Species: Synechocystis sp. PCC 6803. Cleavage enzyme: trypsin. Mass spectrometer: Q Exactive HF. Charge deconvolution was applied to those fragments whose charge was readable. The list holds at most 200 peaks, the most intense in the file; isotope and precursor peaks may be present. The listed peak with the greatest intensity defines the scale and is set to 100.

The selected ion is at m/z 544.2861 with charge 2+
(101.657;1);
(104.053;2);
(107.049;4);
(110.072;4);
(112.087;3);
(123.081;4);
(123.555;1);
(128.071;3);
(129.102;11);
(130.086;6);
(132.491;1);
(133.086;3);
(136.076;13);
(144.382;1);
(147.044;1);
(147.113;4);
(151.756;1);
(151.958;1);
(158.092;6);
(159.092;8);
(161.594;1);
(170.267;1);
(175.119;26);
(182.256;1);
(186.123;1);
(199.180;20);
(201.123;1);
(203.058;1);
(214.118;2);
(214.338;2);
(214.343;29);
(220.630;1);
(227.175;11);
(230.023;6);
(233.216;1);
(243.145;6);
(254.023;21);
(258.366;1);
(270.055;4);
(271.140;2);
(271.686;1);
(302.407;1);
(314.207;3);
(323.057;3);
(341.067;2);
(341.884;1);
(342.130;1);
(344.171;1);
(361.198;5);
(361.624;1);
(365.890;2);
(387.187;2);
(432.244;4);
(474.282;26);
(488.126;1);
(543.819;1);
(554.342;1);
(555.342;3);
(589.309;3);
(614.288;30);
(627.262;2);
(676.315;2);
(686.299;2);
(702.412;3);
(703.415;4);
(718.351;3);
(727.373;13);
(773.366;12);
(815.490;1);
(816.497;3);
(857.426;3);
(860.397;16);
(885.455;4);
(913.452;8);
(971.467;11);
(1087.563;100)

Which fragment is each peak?
175.119 (y1 +R) | 361.198 (y2 +W) | 474.282 (y3 +L) | 589.309 (y4 +D) | 718.351 (y5 +E) | 214.118 (b2 +VN) | 614.288 (b5 +RED) | 727.373 (b6 +L) | 913.452 (b7 +W) | 158.092 (y1-17) | 344.171 (y2-17) | 857.426 (y6-17) | 971.467 (y7-17) | 186.123 (a2) | 885.455 (a7) | 1087.563 (parent) | 112.087 (immonium R-17) | 159.092 (immonium W)

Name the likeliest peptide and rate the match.
VNREDLWR
Reliability: near certain

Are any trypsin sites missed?
Missed cleavage count: 1; located after R3.

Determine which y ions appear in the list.
y1, y2, y3, y4 and y5.

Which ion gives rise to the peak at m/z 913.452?
m/z 913.452: b7, the first 7 residues (VNREDLW), charge 1+.

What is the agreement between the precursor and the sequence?
Theory gives m/z 544.2858; the error is then +0.6 ppm.